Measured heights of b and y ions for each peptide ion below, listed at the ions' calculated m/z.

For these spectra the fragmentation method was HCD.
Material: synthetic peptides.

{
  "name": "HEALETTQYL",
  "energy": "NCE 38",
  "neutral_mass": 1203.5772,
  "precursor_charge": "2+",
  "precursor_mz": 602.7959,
  "peak_mz": [132.102, 267.109, 295.165, 338.146, 341.164, 451.230, 537.249, 580.273, 681.320, 754.362, 782.368, 910.427],
  "abundance": [3301, 8599, 5801, 6602, 200, 9199, 200, 10000, 3401, 300, 1600, 2200],
  "ann": ["y_1", "b_2", "y_2", "b_3", "b_6^2+", "b_4", "b_9^2+", "b_5", "b_6", "y_6", "b_7", "b_8"]
}

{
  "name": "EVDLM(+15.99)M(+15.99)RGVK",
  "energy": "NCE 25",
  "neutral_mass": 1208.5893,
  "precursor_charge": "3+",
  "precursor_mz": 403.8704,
  "peak_mz": [147.113, 229.118, 303.673, 377.191, 433.733, 491.246, 540.781, 606.339, 753.375],
  "abundance": [600, 400, 700, 2900, 3000, 10000, 400, 100, 100],
  "ann": ["y_1", "b_2", "y_5^2+", "y_6^2+", "y_7^2+", "y_8^2+", "y_9^2+", "y_5", "y_6"]
}

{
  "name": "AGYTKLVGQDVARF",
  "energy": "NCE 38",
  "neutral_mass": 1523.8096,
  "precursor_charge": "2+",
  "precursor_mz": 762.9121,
  "peak_mz": [129.066, 166.086, 292.129, 322.187, 393.177, 393.224, 492.293, 521.272, 566.827, 607.320, 617.351, 634.356, 727.394, 733.424, 735.378, 792.400, 891.468, 1004.552, 1132.647, 1233.695],
  "abundance": [200, 400, 2600, 600, 2500, 800, 5000, 600, 800, 900, 600, 2600, 200, 500, 1000, 9600, 10000, 8999, 2600, 1100],
  "ann": ["b_2", "y_1", "b_3", "y_2", "b_4", "y_3", "y_4", "b_5", "y_10^2+", "y_5", "y_11^2+", "b_6", "y_13^2+", "b_7", "y_6", "y_7", "y_8", "y_9", "y_10", "y_11"]
}

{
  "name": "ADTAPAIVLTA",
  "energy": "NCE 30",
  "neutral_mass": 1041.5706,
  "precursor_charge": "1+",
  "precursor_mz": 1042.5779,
  "peak_mz": [191.103, 288.119, 359.156, 456.209, 527.246, 640.330, 684.429, 739.398],
  "abundance": [1600, 5298, 5098, 4399, 7998, 10000, 4299, 6201],
  "ann": ["y_2", "b_3", "b_4", "b_5", "b_6", "b_7", "y_7", "b_8"]
}

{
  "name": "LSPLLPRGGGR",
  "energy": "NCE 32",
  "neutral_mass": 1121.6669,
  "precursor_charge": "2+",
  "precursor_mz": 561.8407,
  "peak_mz": [175.119, 201.123, 298.176, 300.172, 346.183, 356.714, 411.260, 461.783, 505.299, 524.344, 599.337, 712.421, 777.498, 825.505, 922.558, 948.562],
  "abundance": [1300, 1400, 900, 900, 800, 400, 1000, 10000, 3401, 500, 1600, 500, 200, 200, 900, 700],
  "ann": ["y_1", "b_2", "b_3", "y_6^2+", "y_4", "y_7^2+", "b_4", "y_9^2+", "y_10^2+", "b_5", "y_6", "y_7", "b_7", "y_8", "y_9", "b_10"]
}

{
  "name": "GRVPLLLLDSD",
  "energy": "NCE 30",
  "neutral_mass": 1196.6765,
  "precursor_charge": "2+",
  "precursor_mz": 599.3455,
  "peak_mz": [134.045, 214.130, 221.077, 313.198, 318.713, 336.104, 375.255, 431.797, 449.188, 489.311, 523.335, 532.827, 562.272, 636.419, 749.503, 862.587, 885.493, 977.614],
  "abundance": [900, 200, 5098, 700, 800, 1400, 2600, 1000, 700, 400, 1600, 300, 400, 7202, 10000, 4299, 200, 4199],
  "ann": ["y_1", "b_2", "y_2", "b_3", "b_6^2+", "y_3", "b_7^2+", "b_8^2+", "y_4", "b_9^2+", "b_5", "b_10^2+", "y_5", "b_6", "b_7", "b_8", "y_8", "b_9"]
}

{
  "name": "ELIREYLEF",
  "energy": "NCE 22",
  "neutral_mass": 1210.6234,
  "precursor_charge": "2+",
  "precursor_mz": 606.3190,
  "peak_mz": [166.086, 243.134, 295.129, 356.218, 402.716, 408.213, 459.258, 512.319, 523.779, 571.276, 641.362, 804.425, 856.420, 917.509, 969.504, 1046.552],
  "abundance": [7998, 2000, 2700, 200, 600, 500, 1200, 400, 2700, 200, 400, 2800, 1000, 8701, 1300, 10000],
  "ann": ["y_1", "b_2", "y_2", "b_3", "b_6^2+", "y_3", "b_7^2+", "b_4", "b_8^2+", "y_4", "b_5", "b_6", "y_6", "b_7", "y_7", "b_8"]
}

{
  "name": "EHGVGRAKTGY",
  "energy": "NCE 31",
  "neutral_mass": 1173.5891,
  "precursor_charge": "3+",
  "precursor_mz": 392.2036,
  "peak_mz": [182.081, 239.103, 267.109, 324.130, 354.183, 376.706, 426.240, 454.751, 497.265, 523.281, 752.405, 908.495],
  "abundance": [3799, 2000, 2100, 500, 800, 900, 900, 10000, 2600, 1400, 900, 500],
  "ann": ["y_1", "y_2", "b_2", "b_3", "b_7^2+", "y_7^2+", "y_8^2+", "y_9^2+", "b_10^2+", "y_10^2+", "y_7", "y_9"]
}

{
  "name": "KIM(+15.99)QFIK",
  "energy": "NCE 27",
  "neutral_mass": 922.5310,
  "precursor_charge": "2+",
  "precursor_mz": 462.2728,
  "peak_mz": [147.113, 260.197, 517.280, 664.349, 682.359, 777.433, 795.443],
  "abundance": [10000, 1428, 1428, 5712, 7144, 5712, 7144],
  "ann": ["y_1", "y_2", "b_4", "b_5", "y_5", "b_6", "y_6"]
}